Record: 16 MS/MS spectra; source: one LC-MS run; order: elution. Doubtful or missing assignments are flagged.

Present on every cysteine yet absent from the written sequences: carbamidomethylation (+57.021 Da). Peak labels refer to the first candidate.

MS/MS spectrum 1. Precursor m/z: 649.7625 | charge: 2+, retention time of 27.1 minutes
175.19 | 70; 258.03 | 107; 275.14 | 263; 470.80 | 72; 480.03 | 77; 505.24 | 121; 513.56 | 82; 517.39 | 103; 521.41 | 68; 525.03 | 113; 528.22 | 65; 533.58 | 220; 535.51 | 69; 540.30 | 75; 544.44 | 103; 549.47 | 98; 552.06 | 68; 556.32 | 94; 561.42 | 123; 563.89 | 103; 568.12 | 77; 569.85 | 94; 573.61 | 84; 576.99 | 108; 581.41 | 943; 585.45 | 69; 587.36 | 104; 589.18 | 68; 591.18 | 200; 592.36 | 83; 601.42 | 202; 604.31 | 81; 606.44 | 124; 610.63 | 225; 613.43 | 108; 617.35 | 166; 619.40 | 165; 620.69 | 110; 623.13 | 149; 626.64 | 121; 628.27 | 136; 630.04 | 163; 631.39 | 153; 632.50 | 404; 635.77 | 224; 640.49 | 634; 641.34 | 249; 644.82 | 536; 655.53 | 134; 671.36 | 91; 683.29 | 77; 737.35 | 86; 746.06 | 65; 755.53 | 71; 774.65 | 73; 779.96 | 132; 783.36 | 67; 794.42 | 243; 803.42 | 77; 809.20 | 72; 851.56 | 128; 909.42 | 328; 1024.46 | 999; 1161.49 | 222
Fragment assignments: 1024.46: y10, 581.41: y11(2+), 640.49: p-H2O(2+), 909.42: y9, 275.14: b2, 794.42: y8, 1161.49: y11, 505.24: b4, 737.35: y7, 175.19: y1
Best match: HHDDGSMSAEGR
Certainty: 99%
Precursor mass error: -0.1 ppm
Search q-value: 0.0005
Neutral mass: 1297.510 Da

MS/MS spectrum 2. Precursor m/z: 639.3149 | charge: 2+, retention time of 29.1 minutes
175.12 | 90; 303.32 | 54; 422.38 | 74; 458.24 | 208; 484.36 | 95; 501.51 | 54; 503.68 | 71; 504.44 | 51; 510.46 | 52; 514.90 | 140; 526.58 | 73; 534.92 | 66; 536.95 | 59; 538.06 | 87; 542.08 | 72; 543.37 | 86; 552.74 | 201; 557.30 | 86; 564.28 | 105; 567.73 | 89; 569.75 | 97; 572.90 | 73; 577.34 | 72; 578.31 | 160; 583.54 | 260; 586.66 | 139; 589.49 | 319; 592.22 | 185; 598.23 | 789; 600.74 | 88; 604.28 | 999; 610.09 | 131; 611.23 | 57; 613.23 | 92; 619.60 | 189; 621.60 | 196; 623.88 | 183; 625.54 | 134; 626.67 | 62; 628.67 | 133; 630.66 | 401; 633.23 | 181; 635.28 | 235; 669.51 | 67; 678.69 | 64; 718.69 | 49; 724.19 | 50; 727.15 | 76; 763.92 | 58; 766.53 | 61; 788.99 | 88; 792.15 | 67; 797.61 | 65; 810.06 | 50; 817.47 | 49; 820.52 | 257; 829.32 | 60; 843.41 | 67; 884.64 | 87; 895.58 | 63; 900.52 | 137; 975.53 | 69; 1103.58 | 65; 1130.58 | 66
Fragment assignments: 630.66: p-H2O(2+), 820.52: y6, 458.24: b4, 175.12: y1, 543.37: y4-NH3 or b9-H2O(2+), 975.53: b8, 1103.58: b9, 829.32: b7-NH3, 303.32: y2
Best match: GREDPYQEKR
Certainty: 90%
Precursor mass error: -0.6 ppm
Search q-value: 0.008
Neutral mass: 1276.615 Da

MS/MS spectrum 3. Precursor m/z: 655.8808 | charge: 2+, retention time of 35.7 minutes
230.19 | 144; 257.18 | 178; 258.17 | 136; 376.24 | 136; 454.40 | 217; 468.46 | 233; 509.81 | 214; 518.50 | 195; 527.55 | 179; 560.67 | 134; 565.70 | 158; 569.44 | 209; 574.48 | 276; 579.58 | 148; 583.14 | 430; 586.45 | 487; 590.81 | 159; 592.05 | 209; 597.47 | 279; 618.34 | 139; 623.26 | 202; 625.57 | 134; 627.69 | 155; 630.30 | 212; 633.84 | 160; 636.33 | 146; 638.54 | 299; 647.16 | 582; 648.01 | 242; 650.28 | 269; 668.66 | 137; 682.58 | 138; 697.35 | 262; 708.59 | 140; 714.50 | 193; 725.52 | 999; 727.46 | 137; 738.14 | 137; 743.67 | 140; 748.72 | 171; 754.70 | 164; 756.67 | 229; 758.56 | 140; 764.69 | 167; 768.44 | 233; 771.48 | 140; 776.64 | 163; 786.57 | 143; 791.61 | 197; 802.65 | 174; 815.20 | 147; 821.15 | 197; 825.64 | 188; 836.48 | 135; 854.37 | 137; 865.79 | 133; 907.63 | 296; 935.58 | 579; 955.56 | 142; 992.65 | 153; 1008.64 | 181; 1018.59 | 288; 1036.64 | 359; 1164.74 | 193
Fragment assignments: 725.52: b6, 647.16: p-H2O(2+), 935.58: b8, 586.45: y5, 583.14: b10(2+), 1036.64: b9, 1018.59: b9-H2O, 597.47: b5, 1164.74: b10, 714.50: y6, 257.18: y2-H2O or a2, 955.56: y8, 376.24: y3
Best match: RQAKIQPLTQQ
Certainty: 99%
Precursor mass error: +0.3 ppm
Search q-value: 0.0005
Neutral mass: 1309.747 Da

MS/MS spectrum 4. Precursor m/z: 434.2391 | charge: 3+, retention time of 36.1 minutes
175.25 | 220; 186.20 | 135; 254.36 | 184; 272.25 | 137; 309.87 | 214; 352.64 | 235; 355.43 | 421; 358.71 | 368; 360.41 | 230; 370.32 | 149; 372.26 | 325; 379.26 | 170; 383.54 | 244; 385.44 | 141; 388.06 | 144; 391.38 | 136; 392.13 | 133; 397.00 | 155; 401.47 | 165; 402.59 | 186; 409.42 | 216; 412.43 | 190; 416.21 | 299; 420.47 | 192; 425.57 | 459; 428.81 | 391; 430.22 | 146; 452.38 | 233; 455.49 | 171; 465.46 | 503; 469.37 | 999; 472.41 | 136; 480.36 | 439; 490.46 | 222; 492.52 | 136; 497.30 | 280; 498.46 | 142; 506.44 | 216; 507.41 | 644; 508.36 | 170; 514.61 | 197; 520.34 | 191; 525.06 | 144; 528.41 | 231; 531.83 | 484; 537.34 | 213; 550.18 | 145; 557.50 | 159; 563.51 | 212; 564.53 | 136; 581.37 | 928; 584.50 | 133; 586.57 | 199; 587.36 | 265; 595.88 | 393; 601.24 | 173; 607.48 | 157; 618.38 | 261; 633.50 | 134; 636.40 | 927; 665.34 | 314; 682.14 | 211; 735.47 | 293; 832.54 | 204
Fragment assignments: 469.37: b5, 636.40: y5, 507.41: y4, 465.46: y8(2+), 372.26: b4, 665.34: b7, 735.47: y6, 618.38: y5-H2O, 360.41: y3, 832.54: y7, 254.36: y4(2+), 508.36: y4 isotope, 186.20: b2
Best match: KGGEPPVEFGRK
Certainty: 99%
Precursor mass error: +1.5 ppm
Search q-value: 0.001
Neutral mass: 1299.695 Da

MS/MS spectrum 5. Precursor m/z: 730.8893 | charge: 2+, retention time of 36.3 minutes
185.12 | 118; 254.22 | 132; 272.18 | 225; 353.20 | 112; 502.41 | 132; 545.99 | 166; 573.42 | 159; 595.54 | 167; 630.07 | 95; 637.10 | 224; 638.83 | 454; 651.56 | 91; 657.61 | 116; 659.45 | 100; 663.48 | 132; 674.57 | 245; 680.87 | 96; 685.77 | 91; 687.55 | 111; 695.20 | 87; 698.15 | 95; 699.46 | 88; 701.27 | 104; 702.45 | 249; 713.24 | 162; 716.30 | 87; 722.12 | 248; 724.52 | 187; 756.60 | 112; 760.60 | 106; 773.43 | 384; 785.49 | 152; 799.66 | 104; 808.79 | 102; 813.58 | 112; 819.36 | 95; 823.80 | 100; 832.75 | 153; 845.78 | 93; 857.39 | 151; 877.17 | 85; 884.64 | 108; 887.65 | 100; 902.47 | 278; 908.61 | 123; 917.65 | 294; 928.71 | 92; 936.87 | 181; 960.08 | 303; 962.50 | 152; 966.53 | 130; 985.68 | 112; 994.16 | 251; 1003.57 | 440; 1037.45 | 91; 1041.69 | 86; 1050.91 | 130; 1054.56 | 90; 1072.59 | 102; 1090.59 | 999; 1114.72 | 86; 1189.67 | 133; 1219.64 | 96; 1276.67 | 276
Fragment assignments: 1090.59: y10, 638.83: y12(2+), 1003.57: y9, 773.43: y7, 902.47: y8, 1276.67: y12, 702.45: y6, 722.12: p-H2O(2+), 674.57: y13(2+), 272.18: b3, 595.54: y11(2+), 545.99: y10(2+), 573.42: y5, 1189.67: y11, 254.22: b3-H2O, 502.41: y4 or y9(2+), 185.12: b2, 353.20: b4-H2O, 1072.59: y10-H2O
Best match: LASVSTEAEAAQRK
Certainty: 99%
Precursor mass error: +0.7 ppm
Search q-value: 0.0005
Neutral mass: 1459.764 Da

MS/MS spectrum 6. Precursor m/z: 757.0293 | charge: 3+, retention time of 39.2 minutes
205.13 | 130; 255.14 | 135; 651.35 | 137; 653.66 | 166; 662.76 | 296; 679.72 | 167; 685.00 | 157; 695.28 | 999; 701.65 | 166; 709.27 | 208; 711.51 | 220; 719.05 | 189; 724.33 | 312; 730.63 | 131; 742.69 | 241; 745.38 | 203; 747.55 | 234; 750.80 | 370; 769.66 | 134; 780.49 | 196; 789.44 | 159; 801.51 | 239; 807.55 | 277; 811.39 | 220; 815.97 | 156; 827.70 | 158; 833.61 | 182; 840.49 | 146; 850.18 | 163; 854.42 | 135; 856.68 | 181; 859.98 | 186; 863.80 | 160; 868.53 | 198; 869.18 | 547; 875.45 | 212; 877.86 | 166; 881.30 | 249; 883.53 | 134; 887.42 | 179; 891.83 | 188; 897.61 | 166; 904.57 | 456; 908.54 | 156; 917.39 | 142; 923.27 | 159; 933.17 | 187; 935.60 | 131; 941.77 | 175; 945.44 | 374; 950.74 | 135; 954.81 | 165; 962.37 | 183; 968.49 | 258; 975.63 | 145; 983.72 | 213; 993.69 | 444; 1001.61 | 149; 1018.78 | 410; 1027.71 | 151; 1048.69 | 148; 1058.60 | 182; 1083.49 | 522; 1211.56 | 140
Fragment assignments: 695.28: b13(2+), 869.18: y16(2+), 1083.49: y10, 1018.78: y19(2+), 945.44: b9, 662.76: y12(2+), 968.49: y9, 881.30: y8, 983.72: y18(2+), 709.27: y6, 745.38: b14(2+), 780.49: y7, 933.17: y17(2+), 1058.60: b10, 954.81: b18(2+), 1211.56: y11, 651.35: b12(2+), 205.13: a2
Best match: TMATKPEADIKDSTAMSESQK
Certainty: 99%
Precursor mass error: +2.1 ppm
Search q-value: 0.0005
Neutral mass: 2268.066 Da

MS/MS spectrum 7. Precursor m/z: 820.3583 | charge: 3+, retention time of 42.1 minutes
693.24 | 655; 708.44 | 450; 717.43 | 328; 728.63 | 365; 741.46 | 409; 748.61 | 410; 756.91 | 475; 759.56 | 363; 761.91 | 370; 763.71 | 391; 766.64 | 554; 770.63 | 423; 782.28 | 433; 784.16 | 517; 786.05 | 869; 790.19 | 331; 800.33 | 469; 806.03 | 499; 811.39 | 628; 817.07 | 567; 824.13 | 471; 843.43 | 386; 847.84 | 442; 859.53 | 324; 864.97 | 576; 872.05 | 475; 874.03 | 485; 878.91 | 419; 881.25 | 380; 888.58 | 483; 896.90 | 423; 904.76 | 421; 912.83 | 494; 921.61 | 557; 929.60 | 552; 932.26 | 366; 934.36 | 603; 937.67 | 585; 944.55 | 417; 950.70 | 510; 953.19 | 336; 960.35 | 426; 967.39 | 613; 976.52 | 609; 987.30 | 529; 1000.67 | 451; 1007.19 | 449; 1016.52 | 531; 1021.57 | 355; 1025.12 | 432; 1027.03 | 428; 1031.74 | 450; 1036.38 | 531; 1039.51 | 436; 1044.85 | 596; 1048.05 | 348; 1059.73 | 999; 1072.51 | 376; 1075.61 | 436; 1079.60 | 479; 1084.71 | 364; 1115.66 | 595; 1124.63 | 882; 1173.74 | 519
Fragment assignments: 1059.73: y19(2+), 929.60: b9, 1173.74: y21(2+) or b11, 874.03: y15(2+), 708.44: y12(2+), 1084.71: y9
Best match: IVESGVQTDDEDSTDMGYADRR
Certainty: 90%
Precursor mass error: -1.0 ppm
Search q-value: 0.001
Neutral mass: 2458.053 Da

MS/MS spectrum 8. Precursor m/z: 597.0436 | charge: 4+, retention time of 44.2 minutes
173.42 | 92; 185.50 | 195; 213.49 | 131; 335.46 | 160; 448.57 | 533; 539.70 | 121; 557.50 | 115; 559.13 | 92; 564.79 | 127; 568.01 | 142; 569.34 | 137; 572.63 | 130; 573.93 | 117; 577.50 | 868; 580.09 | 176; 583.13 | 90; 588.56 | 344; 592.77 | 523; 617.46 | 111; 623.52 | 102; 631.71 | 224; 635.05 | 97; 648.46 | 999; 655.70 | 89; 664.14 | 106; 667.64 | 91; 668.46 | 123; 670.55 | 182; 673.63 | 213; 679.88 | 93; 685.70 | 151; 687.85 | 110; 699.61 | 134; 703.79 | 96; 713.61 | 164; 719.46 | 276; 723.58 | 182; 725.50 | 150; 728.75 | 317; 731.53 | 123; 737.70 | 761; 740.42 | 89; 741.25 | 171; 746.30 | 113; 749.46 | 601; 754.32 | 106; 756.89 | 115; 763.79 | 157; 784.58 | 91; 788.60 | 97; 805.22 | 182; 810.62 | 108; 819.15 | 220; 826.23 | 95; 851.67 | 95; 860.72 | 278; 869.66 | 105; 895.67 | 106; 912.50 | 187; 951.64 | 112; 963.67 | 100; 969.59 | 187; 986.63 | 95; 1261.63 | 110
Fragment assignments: 648.46: y5, 577.50: y4, 737.70: b14(2+), 749.46: y6, 448.57: y3, 592.77: p-H2O(4+), 728.75: b14-H2O(2+), 860.72: b16-H2O(2+), 819.15: b15(2+), 912.50: y7, 969.59: b10 or b18(2+), 670.55: b6, 335.46: y2, 731.53: y6-H2O, 557.50: b5, 951.64: b10-H2O, 664.14: b13-H2O(2+), 869.66: b16(2+), 784.58: b8
Best match: VLTKDLGGNAKCSEYTAEICR
Certainty: 99%
Precursor mass error: -0.5 ppm
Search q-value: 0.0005
Neutral mass: 2384.145 Da

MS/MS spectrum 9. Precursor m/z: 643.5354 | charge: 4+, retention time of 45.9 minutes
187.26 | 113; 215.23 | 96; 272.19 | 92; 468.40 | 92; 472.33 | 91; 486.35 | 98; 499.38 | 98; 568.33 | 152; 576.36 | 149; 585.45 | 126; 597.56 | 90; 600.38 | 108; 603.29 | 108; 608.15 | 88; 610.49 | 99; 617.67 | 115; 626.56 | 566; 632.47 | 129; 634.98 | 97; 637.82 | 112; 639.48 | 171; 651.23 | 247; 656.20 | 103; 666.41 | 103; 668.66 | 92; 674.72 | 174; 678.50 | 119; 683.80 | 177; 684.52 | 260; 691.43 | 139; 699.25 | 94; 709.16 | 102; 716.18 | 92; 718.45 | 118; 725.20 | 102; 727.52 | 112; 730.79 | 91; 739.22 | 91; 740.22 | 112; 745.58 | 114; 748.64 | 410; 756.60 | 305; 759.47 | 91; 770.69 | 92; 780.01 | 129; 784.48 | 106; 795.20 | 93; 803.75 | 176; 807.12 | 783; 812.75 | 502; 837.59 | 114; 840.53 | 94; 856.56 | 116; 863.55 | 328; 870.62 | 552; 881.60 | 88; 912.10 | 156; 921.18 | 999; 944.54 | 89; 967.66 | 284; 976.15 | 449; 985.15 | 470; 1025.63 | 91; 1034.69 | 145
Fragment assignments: 921.18: y15(2+), 626.56: y10(2+), 870.62: y14(2+), 812.75: y13(2+), 985.15: y16(2+), 976.15: y16-H2O(2+), 748.64: y12(2+), 683.80: y11(2+), 1034.69: y17(2+), 603.29: b6 or b11(2+), 215.23: b2
Best match: ITDSSVQTDEEDGEEHFYASRR
Certainty: 99%
Precursor mass error: -1.3 ppm
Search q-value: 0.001
Neutral mass: 2570.112 Da

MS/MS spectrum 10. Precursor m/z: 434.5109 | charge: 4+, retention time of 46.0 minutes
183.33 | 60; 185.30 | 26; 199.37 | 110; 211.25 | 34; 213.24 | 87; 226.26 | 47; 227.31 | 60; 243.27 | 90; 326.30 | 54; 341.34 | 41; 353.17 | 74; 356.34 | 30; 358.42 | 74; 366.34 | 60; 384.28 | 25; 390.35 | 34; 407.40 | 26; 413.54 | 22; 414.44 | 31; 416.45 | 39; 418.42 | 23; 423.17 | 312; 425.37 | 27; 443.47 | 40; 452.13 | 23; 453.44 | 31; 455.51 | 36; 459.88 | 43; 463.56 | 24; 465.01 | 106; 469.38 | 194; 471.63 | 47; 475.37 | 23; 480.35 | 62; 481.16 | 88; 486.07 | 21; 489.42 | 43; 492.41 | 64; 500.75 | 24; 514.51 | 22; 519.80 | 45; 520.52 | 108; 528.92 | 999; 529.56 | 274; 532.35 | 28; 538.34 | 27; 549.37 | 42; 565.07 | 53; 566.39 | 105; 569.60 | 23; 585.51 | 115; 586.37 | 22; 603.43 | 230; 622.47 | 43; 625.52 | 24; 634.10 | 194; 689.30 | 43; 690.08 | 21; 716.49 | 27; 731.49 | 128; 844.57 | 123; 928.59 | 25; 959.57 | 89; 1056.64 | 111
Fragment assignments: 528.92: y9(2+), 423.17: y7(2+) or y11(3+), 603.43: y5, 469.38: b4, 634.10: y11(2+), 731.49: y6, 844.57: y7, 585.51: y10(2+), 1056.64: y9, 199.37: a2, 566.39: b5, 959.57: y8, 480.35: y8(2+), 227.31: b2, 489.42: y4, 549.37: b5-NH3, 341.34: b3, 390.35: y3
Best match: LINQPLPDLKNVRSK
Certainty: 99%
Precursor mass error: -0.4 ppm
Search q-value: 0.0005
Neutral mass: 1734.014 Da

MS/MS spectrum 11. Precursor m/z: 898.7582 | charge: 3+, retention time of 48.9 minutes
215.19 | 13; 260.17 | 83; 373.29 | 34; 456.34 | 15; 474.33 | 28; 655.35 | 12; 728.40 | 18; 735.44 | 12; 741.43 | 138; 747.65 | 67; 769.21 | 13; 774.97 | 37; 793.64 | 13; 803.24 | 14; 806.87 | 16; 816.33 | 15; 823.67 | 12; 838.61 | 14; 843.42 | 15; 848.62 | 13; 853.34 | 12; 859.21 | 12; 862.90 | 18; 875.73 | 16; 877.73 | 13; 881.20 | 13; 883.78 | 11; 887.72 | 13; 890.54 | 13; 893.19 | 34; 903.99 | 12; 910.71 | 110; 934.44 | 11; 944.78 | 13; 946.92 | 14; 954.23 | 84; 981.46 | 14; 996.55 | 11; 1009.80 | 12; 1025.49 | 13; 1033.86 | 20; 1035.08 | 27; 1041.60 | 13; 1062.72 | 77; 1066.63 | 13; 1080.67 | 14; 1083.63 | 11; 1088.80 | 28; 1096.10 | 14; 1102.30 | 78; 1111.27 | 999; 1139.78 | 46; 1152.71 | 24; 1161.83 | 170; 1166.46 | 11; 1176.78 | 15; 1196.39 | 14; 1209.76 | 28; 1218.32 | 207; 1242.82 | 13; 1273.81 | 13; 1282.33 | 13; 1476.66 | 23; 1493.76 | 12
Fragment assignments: 1111.27: y21(2+), 1218.32: y23(2+), 1161.83: y22(2+), 741.43: y21(3+), 910.71: y17(2+), 954.23: y18(2+), 260.17: b2, 1102.30: y21-H2O(2+), 1062.72: y20(2+), 747.65: y14(2+), 774.97: y22(3+), 893.19: p-H2O(3+), 373.29: b3, 474.33: b4, 1152.71: y22-H2O(2+), 1476.66: y14-NH3
Best match: MQLTPGCSPTQPSPESFSASATRTR
Certainty: 99%
Precursor mass error: -0.4 ppm
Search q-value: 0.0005
Neutral mass: 2693.253 Da

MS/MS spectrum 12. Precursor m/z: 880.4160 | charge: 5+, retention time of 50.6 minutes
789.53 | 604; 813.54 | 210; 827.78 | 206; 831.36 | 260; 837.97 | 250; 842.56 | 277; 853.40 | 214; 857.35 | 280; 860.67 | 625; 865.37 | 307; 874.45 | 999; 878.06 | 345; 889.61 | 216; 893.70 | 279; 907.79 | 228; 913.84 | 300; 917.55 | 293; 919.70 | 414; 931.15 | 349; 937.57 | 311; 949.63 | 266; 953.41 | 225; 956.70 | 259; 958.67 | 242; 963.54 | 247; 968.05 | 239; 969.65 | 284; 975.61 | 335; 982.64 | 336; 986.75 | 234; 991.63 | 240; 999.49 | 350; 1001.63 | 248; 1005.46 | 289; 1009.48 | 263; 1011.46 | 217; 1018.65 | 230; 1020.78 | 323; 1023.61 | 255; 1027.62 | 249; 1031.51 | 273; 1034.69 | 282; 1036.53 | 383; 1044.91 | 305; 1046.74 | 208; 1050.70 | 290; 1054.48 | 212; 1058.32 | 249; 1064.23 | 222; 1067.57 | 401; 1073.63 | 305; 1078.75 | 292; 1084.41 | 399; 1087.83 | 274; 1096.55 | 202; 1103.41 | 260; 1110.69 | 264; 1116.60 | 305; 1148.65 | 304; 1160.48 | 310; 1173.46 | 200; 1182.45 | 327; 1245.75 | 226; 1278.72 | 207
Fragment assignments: 789.53: y7, 1067.57: b19(2+), 1084.41: y27(3+), 999.49: b26(3+), 1160.48: y10, 1148.65: b11, 913.84: b24(3+), 917.55: y8, 1245.75: y21(2+), 1046.74: y9
Best match: SKDAEM(ox)GNSVIEENEMKKPYQLISQENENEKPLDSETK
Certainty: 50%
Next best: SKDAEMGNSVIEENEM(ox)KKPYQLISQENENEKPLDSETK (prob. 40%)
Neutral mass: 4397.044 Da

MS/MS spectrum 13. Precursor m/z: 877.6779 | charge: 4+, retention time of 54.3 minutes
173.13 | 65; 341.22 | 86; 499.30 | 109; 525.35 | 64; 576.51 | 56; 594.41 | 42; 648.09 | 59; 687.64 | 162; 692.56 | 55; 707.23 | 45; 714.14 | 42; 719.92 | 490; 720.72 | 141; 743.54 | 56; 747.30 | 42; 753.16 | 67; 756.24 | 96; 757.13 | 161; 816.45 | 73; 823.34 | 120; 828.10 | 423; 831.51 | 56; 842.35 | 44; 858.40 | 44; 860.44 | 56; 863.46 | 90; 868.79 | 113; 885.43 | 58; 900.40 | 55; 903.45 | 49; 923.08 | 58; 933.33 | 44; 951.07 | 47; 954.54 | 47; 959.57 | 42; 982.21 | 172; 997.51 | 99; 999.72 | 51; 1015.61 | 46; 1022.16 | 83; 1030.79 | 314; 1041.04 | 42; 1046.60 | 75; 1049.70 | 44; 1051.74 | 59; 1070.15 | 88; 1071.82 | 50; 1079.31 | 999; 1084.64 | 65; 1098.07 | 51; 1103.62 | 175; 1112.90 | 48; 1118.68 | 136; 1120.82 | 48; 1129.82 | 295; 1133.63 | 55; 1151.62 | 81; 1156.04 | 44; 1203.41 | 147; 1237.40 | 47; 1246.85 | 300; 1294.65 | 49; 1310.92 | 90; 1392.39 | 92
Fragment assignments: 1079.31: y20(2+), 719.92: y20(3+), 1030.79: y19(2+), 1246.85: y23(2+), 1129.82: y21(2+), 1103.62: b11, 982.21: y18(2+), 687.64: y19(3+), 1203.41: y22(2+), 499.30: y8(2+), 997.51: y8, 1392.39: y25(2+), 1310.92: y24(2+), 1070.15: y20-H2O(2+), 341.22: a4, 1084.64: y9, 173.13: a2, 860.44: a9, 900.40: y7, 1294.65: y11, 1156.04: b23(2+), 594.41: b7-H2O
Best match: SLPAGDALYQSFTPPPASRAGEPLSPGCHSFHR
Certainty: 90%
Precursor mass error: +1.0 ppm
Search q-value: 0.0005
Neutral mass: 3506.682 Da

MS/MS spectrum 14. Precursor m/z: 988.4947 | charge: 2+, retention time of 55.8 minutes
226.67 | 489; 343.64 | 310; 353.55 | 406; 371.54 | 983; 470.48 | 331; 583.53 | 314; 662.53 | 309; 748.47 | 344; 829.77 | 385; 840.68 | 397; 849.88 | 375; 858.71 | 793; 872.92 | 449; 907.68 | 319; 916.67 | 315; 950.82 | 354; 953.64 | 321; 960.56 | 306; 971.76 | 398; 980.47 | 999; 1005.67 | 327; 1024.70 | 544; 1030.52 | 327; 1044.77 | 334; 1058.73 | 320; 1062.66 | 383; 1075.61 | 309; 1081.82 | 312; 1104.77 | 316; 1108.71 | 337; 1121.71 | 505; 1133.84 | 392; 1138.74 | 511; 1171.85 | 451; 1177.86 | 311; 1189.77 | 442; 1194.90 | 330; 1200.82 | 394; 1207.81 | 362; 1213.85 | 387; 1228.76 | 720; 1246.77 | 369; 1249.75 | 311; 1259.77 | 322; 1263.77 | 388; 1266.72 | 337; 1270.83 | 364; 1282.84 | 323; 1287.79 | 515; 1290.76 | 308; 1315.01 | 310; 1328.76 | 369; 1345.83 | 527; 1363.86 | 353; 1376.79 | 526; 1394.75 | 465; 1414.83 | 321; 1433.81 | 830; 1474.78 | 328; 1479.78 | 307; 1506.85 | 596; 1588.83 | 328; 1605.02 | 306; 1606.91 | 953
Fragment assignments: 371.54: y3, 1228.76: y13, 1506.85: b16, 1024.70: y11, 1171.85: y12, 829.77: y17(2+), 748.47: b7, 470.48: y4, 1194.90: b12, 583.53: y5
Best match: NFGPKGFGFGQGAGALVHSQ
Certainty: 90%
Precursor mass error: +2.4 ppm
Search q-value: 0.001
Neutral mass: 1974.975 Da

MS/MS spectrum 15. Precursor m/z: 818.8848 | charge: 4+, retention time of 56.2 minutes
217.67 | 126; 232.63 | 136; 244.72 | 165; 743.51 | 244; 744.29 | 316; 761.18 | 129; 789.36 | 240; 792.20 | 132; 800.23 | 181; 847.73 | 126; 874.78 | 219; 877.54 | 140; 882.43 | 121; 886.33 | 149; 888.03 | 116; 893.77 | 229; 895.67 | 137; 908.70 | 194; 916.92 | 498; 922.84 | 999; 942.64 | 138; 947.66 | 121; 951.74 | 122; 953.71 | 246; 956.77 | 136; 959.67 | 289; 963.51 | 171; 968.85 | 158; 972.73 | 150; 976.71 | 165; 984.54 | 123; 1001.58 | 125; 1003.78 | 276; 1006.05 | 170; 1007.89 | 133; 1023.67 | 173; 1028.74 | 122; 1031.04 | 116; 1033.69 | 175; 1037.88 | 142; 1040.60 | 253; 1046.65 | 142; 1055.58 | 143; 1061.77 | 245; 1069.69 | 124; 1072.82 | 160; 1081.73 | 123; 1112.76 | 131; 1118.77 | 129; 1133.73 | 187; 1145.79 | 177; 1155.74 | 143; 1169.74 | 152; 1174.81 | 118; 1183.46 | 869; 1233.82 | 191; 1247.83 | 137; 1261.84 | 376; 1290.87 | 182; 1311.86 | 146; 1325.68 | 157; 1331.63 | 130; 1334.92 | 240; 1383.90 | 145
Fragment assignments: 922.84: y23(3+) or b16-H2O(2+), 1183.46: y19(2+), 916.92: y23-H2O(3+), 1003.78: y16(2+), 1040.60: y8, 789.36: y19(3+) or b7-H2O, 1334.92: y22(2+), 893.77: y7, 908.70: b8, 1233.82: y20(2+), 1023.67: y8-NH3, 1155.74: y9, 895.67: y14(2+)
Best match: SEYQPSDTPFDSESQYQKDFRPWPIPK
Certainty: 90%
Precursor mass error: +0.1 ppm
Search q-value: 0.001
Neutral mass: 3271.510 Da

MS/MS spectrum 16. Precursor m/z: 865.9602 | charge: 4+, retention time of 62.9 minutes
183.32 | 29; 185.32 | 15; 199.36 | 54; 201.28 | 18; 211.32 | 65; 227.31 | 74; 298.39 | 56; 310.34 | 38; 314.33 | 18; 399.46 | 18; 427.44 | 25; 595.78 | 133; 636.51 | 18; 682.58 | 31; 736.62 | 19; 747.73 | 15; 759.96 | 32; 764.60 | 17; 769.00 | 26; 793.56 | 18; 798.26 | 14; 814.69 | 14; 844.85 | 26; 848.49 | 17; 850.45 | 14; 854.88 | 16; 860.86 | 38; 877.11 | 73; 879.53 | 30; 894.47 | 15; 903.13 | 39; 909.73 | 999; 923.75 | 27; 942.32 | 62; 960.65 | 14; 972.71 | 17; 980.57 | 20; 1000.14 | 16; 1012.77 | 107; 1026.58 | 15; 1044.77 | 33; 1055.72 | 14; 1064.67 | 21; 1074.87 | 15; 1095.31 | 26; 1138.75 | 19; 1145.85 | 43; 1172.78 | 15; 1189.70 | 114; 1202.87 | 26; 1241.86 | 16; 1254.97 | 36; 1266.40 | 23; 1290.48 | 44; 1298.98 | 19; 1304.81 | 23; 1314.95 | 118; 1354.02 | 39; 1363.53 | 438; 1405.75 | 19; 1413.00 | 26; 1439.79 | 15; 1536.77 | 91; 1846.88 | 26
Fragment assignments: 1363.53: b24(2+) or y24(2+), 595.78: y11(2+), 1314.95: y23(2+), 1189.70: y11, 1536.77: y14, 227.31: b2, 877.11: y23(3+), 942.32: y25(3+), 298.39: b3, 199.36: a2, 1145.85: y20(2+), 1254.97: b12-H2O, 1413.00: y25(2+), 844.85: y22(3+), 1846.88: y16, 769.00: y14(2+), 1095.31: y19(2+), 427.44: b4, 1304.81: y12, 1266.40: y22(2+)
Best match: LLAEPLVPPQLTVKDFYMTDPISRASQTMAK
Certainty: 99%
Precursor mass error: -0.8 ppm
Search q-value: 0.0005
Neutral mass: 3459.812 Da

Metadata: The sample originates from Pogona vitticeps. Proteins were cut into peptides with trypsin. The spectra were recorded on Orbitrap Fusion Lumos. MS2 resolution: low (0.5 m/z tolerance).